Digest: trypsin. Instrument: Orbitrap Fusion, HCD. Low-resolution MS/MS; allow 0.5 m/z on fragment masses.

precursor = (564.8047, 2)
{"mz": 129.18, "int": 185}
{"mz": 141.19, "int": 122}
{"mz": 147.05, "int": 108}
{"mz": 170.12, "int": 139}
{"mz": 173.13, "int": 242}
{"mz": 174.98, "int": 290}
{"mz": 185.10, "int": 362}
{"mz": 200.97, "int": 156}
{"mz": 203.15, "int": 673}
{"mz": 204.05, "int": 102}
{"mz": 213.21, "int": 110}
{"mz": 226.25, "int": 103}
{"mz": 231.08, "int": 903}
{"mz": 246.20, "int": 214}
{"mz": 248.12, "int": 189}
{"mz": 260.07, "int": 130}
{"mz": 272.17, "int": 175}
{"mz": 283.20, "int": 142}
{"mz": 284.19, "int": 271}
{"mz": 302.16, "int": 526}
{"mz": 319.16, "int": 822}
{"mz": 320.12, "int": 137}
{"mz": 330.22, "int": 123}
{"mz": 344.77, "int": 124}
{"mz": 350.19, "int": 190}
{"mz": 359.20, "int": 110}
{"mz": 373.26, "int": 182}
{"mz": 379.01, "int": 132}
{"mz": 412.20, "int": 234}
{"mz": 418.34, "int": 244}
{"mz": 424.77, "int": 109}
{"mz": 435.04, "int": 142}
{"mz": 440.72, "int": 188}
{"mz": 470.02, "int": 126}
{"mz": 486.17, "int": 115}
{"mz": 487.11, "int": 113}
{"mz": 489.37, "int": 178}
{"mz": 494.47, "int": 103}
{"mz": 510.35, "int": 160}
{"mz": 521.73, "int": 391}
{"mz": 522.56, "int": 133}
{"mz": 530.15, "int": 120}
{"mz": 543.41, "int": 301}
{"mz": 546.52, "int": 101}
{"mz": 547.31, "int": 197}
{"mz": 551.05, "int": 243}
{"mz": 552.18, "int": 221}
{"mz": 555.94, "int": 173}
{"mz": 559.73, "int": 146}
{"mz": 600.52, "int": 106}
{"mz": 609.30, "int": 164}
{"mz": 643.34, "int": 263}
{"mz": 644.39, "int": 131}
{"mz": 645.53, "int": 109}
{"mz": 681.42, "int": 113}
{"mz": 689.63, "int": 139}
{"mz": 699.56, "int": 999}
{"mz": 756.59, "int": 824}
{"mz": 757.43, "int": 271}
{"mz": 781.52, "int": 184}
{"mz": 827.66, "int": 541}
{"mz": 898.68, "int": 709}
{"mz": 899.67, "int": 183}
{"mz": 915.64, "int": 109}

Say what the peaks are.
418.34 (y4) | 489.37 (y5 +A) | 699.56 (y7 +PL) | 756.59 (y8 +G) | 379.01 (y8 2+) | 827.66 (y9 +A) | 898.68 (y10 +A) | 231.08 (b2 +TE) | 302.16 (b3 +A) | 373.26 (b4 +A) | 213.21 (b2-H2O) | 284.19 (b3-H2O) | 412.20 (b5-H2O) | 203.15 (a2) | 555.94 (p-H2O 2+) | 757.43 (y8 iso1) | 899.67 (y10 iso1)

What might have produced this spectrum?
TEAAGPLAGVSR [confident]